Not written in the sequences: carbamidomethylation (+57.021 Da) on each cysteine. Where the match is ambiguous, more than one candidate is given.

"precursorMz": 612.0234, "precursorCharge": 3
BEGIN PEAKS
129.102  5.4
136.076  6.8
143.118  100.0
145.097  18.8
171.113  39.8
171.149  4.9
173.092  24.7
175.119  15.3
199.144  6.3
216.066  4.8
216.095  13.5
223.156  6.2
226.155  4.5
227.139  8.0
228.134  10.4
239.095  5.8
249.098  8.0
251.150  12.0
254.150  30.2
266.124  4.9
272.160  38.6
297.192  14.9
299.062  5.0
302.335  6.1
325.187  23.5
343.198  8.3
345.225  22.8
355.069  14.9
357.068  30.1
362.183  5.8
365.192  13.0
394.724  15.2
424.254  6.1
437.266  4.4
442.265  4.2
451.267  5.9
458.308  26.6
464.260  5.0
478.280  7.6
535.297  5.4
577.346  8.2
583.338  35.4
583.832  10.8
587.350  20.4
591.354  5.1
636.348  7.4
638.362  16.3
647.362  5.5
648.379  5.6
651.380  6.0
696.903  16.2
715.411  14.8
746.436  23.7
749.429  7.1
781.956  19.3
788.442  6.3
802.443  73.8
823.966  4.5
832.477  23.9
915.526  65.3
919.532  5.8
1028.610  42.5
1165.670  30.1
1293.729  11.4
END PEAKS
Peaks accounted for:
a2 143.118
int TA-CO 145.097
b2 171.113
int VV-CO 171.149
int TA 173.092
y1 175.119
int VV 199.144
int HL-CO 223.156
int VQ 228.134
int HL 251.150
b3-H2O 254.150
int QH 266.124
b3 272.160
b4-H2O 325.187
b4 343.198
y3 345.225
int VQH 365.192
b8-H2O++ 394.724
b5-H2O 424.254
b5 442.265
b9-H2O++ 451.267
y4 458.308
int VVQH 464.260
int VQHL 478.280
y10++ 583.338
y5 587.350
y11-H2O++ 638.362
y11++ 647.362
b7-H2O 651.380
y12++ 696.903
y6 715.411
y13++ 746.436
y14++ 781.956
b8-H2O 788.442
y7 802.443
y15-NH3++ 823.966
y15++ 832.477
y8 915.526
b9 919.532
y9 1028.610
y10 1165.670
y11 1293.729
Best match: GLTAVVQHLLSQEIGLR - 99%
Precursor mass error: +0.6 ppm | Explained intensity: 82% | Backbone bonds with an ion: 14 of 16 | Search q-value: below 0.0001 | Protein match: non-specific serine/threonine protein kinase (QR46_3555, A0A132NQZ6) | Organism: Giardia duodenalis | Neutral mass: 1833.048 Da | Residues the ladder does not order: G1-L2, G15-L16

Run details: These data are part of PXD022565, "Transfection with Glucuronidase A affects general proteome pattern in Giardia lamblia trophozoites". The sample analysed here came from Giardia duodenalis assemblage B. Experimental condition: strain: WBC6; material: trophozoites; genotype: wild type (untransfected); medium: modified TYI-S-33. Digestion: trypsin. Spectra were recorded on Q Exactive HF using HCD fragmentation.